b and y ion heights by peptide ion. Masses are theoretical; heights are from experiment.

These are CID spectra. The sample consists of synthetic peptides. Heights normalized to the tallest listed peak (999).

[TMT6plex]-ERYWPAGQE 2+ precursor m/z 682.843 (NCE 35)
276.119	20	y2
333.140	30	y3
359.213	80	b1
404.178	10	y4
432.732	90	b4^2+
481.258	180	b5^2+
501.230	390	y5
503.741	70	y8^2+
515.314	120	b2
516.777	160	b6^2+
545.288	230	b7^2+
609.317	999	b8^2+
687.310	20	y6
850.373	20	y7
864.457	460	b4
961.509	10	b5
1006.474	100	y8
1032.546	130	b6
1089.568	120	b7
1217.626	20	b8

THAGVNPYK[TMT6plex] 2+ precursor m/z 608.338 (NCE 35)
239.114	260	b2
310.151	150	b3
367.172	80	b4
375.721	20	y4^2+
376.276	160	y1
420.704	20	b8^2+
425.255	10	y5^2+
466.241	470	b5
489.285	100	y7^2+
539.339	60	y2
557.814	140	y8^2+
580.284	569	b6
636.392	999	y3
677.337	20	b7
750.435	829	y4
840.400	50	b8
849.503	80	y5
906.525	300	y6
977.562	539	y7

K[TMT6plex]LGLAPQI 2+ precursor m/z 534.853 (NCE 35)
357.213	839	y3
405.276	20	b6^2+
428.250	100	y4
469.305	200	b7^2+
471.349	30	b2
598.356	10	y6
641.455	120	b4
711.440	60	y7
712.492	999	b5

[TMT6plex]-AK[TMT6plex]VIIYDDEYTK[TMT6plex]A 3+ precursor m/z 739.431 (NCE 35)
301.207	30	b1
329.736	100	b2^2+
379.270	210	b3^2+
435.812	500	b4^2+
447.313	100	y2
478.250	70	y6^2+
492.355	480	b5^2+
548.361	290	y3
573.886	190	b6^2+
617.295	10	y8^2+
631.400	689	b7^2+
658.465	30	b2
688.913	999	b8^2+
711.424	509	y4
753.434	320	b9^2+
757.534	40	b3
834.966	290	b10^2+
840.466	280	y5
870.618	80	b4
885.490	110	b11^2+
955.493	320	y6
958.543	30	y12^2+
983.702	90	b5
1070.520	160	y7
1233.584	180	y8
1261.792	10	b7
1346.668	90	y9
1376.819	10	b8
1459.752	30	y10
1505.862	10	b9

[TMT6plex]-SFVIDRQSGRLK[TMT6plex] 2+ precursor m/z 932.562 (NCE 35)
317.202	30	b1
376.276	89	y1
464.271	60	b2
489.360	60	y2
537.341	224	y7^2+
538.309	30	b7^2+
563.339	75	b3
645.461	15	y3
676.423	89	b4
688.386	104	b10^2+
700.930	30	y10^2+
702.482	60	y4
744.928	104	b11^2+
774.465	30	y11^2+
789.514	45	y5
791.450	999	b5
917.573	134	y6
947.551	15	b6
1073.674	760	y7
1075.610	30	b7
1188.701	15	y8
1219.663	30	b9
1375.764	30	b10
1488.848	45	b11

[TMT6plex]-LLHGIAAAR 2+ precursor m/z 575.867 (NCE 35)
175.119	120	y1
246.156	30	y2
251.161	20	y5^2+
317.193	30	y3
325.713	340	b4^2+
343.254	739	b1
348.201	20	y7^2+
382.255	270	b5^2+
388.230	110	y4
404.743	30	y8^2+
417.774	809	b6^2+
453.292	579	b7^2+
456.338	719	b2
488.811	190	b8^2+
501.314	80	y5
558.336	659	y6
593.397	260	b3
650.419	160	b4
695.395	999	y7
763.503	260	b5
808.479	969	y8
834.540	170	b6
905.577	220	b7
976.614	340	b8